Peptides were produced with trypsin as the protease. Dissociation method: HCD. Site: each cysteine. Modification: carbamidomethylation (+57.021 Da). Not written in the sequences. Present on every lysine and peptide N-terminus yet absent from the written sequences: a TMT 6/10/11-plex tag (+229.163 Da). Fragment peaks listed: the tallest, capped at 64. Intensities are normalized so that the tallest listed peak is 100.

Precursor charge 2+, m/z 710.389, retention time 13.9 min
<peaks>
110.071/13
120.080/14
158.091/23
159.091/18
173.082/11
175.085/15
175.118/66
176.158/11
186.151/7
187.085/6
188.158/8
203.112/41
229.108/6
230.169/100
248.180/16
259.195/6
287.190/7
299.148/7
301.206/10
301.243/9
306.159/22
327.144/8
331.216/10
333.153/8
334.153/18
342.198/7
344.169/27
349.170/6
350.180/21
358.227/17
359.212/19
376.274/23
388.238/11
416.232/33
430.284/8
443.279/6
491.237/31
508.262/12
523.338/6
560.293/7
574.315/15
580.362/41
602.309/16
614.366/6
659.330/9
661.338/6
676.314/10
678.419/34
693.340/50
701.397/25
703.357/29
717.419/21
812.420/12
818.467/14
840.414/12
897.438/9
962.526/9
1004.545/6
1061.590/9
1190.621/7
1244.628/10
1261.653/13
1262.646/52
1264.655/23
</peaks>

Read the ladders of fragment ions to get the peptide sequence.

The precursor at m/z 710.389 with charge 2+ has a neutral mass of 1418.763 Da.

y ladder as read from the C-terminus, with water plus a proton (19.018) as the base:
y1 376.274: +357.256 = K(+229.16)
y2 523.338: +147.064 = F
y3 580.362: +57.024 = G
y4 717.419: +137.057 = H
y5 818.467: +101.048 = T
y6 1004.545: +186.078 = W
From the last y ion to the intact peptide (MH+): 415.23 = possibly W, or A + D, or E + G, after taking off the terminal +229.16

b ions: N-terminus first, starting mass one proton (1.007):
b1 287.190: +286.183 = G with the terminal +229.16
b2 416.232: +129.042 = E
b3 602.309: +186.077 = W
b4 703.357: +101.048 = T
b5 840.414: +137.057 = H
b6 897.438: +57.024 = G
Gap from the last b ion to MH+ - H2O: 504.32 = possibly F + K(+229.16)

Record: peptide GEWTHGFK, matched; mass 1418.771 Da, calculated.

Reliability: very strong
Fragment ions: imm(H) (110.071) | imm(F) (120.080) | imm(W) (159.091) | whole tag (230.169) | a(1) (259.195) | b(1) (287.190) | y(4)++ (359.212) | y(1) (376.274) | a(2) (388.238) | b(2) (416.232) | y(2) (523.338) | a(3) (574.315) | y(3) (580.362) | b(3) (602.309) | b(4) (703.357) | y(4) (717.419) | a(5) (812.420) | y(5) (818.467) | b(5) (840.414) | b(6) (897.438) | y(6) (1004.545)